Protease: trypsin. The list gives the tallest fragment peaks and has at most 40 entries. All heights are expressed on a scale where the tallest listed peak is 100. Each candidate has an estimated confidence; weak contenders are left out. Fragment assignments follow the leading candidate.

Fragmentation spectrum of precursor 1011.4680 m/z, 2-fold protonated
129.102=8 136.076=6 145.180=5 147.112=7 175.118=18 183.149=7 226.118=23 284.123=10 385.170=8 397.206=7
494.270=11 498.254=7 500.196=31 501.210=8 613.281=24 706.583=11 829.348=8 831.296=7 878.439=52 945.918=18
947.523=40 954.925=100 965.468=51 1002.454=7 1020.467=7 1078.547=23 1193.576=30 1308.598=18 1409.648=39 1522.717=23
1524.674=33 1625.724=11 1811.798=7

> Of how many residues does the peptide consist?
19 residues long.

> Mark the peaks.
175.12 [y1 +R] | 494.27 [y4 +AFT] | 878.44 [y8] | 965.47 [y9 +S] | 1078.55 [y10 +L] | 1193.58 [y11 +D] | 1308.60 [y12 +D] | 1409.65 [y13 +T] | 1524.67 [y14 +N(+0.98)] | 1625.72 [y15 +T] | 1811.80 [y17 +GE] | 954.93 [y18++ +P] | 397.21 [b4] | 498.25 [b5 +T] | 613.28 [b6 +N(+0.98)] | 829.35 [b8 +TD] | 945.92 [y18-H2O++] | 183.15 [a2] | 1002.45 [prec-H2O++] | 284.12 [internal PGE] | 385.17 [internal PGET] | 500.20 [internal PGETN(+0.98)]

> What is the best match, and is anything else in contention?
* IPGETN(+0.98)TDDLSPASEAFTR - 0.99

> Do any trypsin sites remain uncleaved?
No site was missed.

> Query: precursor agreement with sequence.
The computed m/z is 1011.4685; the error is therefore -0.5 ppm.

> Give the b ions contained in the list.
b4, b5, b6 and b8.

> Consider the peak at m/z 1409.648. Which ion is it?
m/z 1409.648 is identified as y13, representing the last 13 residues (TDDLSPASEAFTR), charge 1+.